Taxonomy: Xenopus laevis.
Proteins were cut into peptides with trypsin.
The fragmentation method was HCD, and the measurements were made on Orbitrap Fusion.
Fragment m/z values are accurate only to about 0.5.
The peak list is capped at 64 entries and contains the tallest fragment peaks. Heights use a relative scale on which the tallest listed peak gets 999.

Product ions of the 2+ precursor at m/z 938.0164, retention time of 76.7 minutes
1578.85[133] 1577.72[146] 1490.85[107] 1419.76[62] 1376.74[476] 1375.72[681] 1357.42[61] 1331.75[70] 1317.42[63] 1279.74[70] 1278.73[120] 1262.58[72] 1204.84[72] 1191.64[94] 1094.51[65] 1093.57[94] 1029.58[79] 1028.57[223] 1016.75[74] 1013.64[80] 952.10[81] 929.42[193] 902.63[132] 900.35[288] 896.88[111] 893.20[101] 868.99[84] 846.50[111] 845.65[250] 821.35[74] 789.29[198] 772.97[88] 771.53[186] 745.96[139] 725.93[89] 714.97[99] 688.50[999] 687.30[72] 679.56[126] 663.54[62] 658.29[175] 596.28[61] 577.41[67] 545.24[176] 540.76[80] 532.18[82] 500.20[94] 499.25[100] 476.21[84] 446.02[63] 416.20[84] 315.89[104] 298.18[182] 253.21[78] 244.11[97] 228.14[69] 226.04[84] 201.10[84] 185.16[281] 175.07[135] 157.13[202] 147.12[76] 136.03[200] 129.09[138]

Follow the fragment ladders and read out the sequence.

The precursor, m/z 938.0164 with charge state 2+, has neutral mass 1874.018 Da.

From the C-terminus, the y series, with water plus one proton (19.018) as its origin:
y1 175.07: +156.05 = R
y3 416.20: +241.13 = a gap that may be K/Q + L/I (this step gives no order)
y4 545.24: +129.04 = E
y5 658.29: +113.05 = L/I
y6 771.53: +113.24 = L/I
y7 900.35: +128.82 = E
y8 1028.57: +128.22 = K/Q
y9 1191.64: +163.07 = Y
y10 1278.73: +87.09 = S
y11 1375.72: +96.99 = P
y12 1490.85: +115.13 = D
y13 1577.72: +86.87 = S
Gap from the last y ion to MH+: 297.31 = a gap, left open

b ions, from the N-terminus, starting at a proton (1.007):
b2 185.16: +184.15 = a gap that may be A + L/I, or P + S (this step gives no order)
b3 298.18: +113.02 = L/I

So far the sequence reads (184.15 Da)LSDPSY(K/Q)ELLE(241.13 Da)R, with masses in place of the unread parts. Each L may be isoleucine.

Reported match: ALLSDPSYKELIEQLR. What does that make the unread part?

184.15 = AL (calculated 184.121)
241.13 = QL (calculated 241.143)
Peptide mass: 1874.015 Da (calculated).

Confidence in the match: 99%
Assignments: 688.50 = y11++ | 1375.72 = y11 | 1376.74 = y11 isotope | 900.35 = y7 | 185.16 = b2 | 1028.57 = y8 | 157.13 = a2 or y1-H2O | 136.03 = imm. Y | 789.29 = y13++ | 771.53 = y6 | 298.18 = b3 | 545.24 = y4 | 658.29 = y5 | 1577.72 = y13 | 745.96 = y12++ | 175.07 = y1 | 1578.85 = y13 isotope | 902.63 = y15++ | 679.56 = y11-H2O++ | 1278.73 = y10 | 1490.85 = y12 | 1191.64 = y9 | 416.20 = y3 | 1029.58 = y8 isotope | 1279.74 = y10 isotope | 596.28 = y9++